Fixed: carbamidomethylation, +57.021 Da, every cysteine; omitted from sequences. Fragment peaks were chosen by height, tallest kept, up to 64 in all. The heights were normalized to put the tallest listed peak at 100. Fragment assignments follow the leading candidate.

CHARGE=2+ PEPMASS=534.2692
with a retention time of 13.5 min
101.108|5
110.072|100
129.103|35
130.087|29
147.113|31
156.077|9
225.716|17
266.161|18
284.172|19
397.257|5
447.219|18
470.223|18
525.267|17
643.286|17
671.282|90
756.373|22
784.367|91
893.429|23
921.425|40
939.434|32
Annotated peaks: 147.11 (y1 +K) | 284.17 (y2 +H) | 397.26 (y3 +I) | 671.28 (b5) | 784.37 (b6 +I) | 921.43 (b7 +H) | 129.10 (y1-H2O) | 130.09 (y1-NH3) | 266.16 (y2-H2O) | 643.29 (a5) | 756.37 (a6) | 893.43 (a7) | 525.27 (precursor-H2O^2+) | 101.11 (imm(K)) | 110.07 (imm(H))
Best hit: [+43.0058]-DEVFHIHK
P(correct): 0.40

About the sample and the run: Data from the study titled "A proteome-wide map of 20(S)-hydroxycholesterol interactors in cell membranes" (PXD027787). The sample was taken from Mus musculus. Sample conditions: strain: NIH3T3; material: cell lysate; extract: biotinylated 20(S)-hydroxycholesterol probe pulldown. The digest was prepared with trypsin. Note that fragmentation was by HCD.